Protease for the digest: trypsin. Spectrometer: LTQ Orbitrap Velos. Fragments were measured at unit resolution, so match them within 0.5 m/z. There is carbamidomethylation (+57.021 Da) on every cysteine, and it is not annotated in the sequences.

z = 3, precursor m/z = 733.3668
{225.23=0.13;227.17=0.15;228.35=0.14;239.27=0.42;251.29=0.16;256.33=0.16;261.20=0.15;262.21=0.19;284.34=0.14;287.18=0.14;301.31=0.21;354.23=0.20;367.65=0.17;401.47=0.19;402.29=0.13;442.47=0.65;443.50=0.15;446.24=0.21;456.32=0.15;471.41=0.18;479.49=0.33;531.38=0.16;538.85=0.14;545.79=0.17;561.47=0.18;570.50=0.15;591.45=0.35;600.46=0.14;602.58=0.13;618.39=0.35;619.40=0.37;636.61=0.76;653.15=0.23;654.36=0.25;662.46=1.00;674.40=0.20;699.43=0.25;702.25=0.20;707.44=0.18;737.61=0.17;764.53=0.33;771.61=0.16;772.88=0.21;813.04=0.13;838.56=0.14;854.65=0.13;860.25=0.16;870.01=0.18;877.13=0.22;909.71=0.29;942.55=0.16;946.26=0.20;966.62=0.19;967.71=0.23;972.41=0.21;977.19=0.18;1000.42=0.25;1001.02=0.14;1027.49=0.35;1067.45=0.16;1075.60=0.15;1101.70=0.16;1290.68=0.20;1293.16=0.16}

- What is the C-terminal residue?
  Lysine, i.e. K.

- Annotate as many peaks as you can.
  - y4, 442.47
- y5 +Q, 570.50
- y14++, 813.04
- y15++ +K, 877.13
- y16++ +M, 942.55
- b5, 446.24
- b7 +KY, 737.61
- b12, 1290.68
- b18++, 977.19
- b16-H2O++, 870.01
- y7 or b14++, 771.61
- y4 isotope, 443.50

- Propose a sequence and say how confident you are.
  SLGGMKYHVMADHNSQPVVK
Confidence in the match: 95%
Alternatives: none close

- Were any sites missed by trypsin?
  1 found, after K6.

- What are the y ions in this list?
  y4, y5, y14, y15 and y16.